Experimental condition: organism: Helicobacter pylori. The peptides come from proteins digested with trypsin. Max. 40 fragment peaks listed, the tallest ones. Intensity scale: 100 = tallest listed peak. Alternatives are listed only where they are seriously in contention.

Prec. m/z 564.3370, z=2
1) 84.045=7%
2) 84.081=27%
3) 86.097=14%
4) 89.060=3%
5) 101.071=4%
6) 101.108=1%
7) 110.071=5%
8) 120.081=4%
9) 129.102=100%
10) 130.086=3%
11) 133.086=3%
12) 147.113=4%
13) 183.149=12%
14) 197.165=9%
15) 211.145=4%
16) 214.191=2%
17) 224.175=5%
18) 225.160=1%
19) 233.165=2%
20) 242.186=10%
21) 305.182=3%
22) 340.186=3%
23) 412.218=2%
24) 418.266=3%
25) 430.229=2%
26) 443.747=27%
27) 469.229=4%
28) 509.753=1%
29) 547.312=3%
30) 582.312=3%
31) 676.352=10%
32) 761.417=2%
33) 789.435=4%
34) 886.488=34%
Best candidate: KIPIEELSAK (confidence 99%)
Mods: none; Calculated monoisotopic mass: 1126.6598 Da; Error: -0.3 ppm; Matched intensity: 84%; Cleavages seen: 7 of 9; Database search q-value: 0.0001; Organism: Helicobacter pylori; Stretches of unproven order: K1-I2, S8-A9
Interpreted peaks: 147.113 = y1 | 305.182 = y3 | 418.266 = y4 | 547.312 = y5 | 676.352 = y6 | 789.435 = y7 | 886.488 = y8 | 443.747 = y8++ | 242.186 = b2 | 129.102 = y1-H2O | 130.086 = y1-NH3 | 224.175 = b2-H2O | 225.160 = b2-NH3 | 101.108 = a1 | 214.191 = a2 | 340.186 = internal PIE | 469.229 = internal PIEE | 582.312 = internal PIEEL | 84.045 = E-H2O immonium | 84.081 = K-NH3 immonium | 86.097 = L/I immonium